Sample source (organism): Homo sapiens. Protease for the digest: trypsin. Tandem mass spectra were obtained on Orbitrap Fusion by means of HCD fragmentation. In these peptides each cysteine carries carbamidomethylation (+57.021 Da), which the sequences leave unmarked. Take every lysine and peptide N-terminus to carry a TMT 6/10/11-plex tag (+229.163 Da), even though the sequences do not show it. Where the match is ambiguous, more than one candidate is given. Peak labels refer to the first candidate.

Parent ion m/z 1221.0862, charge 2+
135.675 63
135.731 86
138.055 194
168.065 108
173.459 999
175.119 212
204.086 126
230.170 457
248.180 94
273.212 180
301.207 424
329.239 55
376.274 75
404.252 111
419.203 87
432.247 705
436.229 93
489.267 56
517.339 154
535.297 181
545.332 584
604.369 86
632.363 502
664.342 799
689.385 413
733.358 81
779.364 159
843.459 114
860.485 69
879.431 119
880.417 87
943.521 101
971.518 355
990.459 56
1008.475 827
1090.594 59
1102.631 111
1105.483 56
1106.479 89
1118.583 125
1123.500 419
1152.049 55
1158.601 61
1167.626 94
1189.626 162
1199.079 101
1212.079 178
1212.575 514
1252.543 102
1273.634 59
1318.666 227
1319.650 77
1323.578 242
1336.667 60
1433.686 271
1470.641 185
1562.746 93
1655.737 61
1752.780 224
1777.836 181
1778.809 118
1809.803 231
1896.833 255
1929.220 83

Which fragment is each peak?
175.119 y1 | 230.170 intact tag | 273.212 a1 | 301.207 b1 | 404.252 a2 | 419.203 y3-NH3 | 432.247 b2 | 436.229 y3 | 517.339 a3 | 535.297 y4 | 545.332 b3 | 604.369 a4 | 632.363 b4 | 664.342 y5 | 689.385 b5 | 843.459 b7 | 879.431 y7 | 943.521 a8 | 971.518 b8 | 990.459 y8-H2O | 1008.475 y8 | 1090.594 a9 | 1105.483 y9-H2O | 1106.479 y9-NH3 | 1118.583 b9 | 1123.500 y9 | 1189.626 b10 | 1212.079 parent-H2O 2+ | 1212.575 parent-NH3 2+ | 1252.543 y10 | 1318.666 b11 | 1323.578 y11 | 1433.686 b12 | 1470.641 y12 | 1562.746 b13 | 1655.737 y14 | 1752.780 y15 | 1777.836 b15 | 1809.803 y16 | 1896.833 y17

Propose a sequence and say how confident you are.
AMLSGPGQFAEN(+0.98)ETNEVNFR (prob. 0.90); or AMLSGPGQFAENETN(+0.98)EVNFR (prob. 0.10)
The doubt is over which residue is modified.

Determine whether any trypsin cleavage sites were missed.
No, none.

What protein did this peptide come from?
Elongin-C (ELOC, Q15369), residues 44 to 63.

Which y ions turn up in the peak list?
y1, y3, y4, y5, y7, y8, y9, y10, y11, y12, y14, y15, y16 and y17.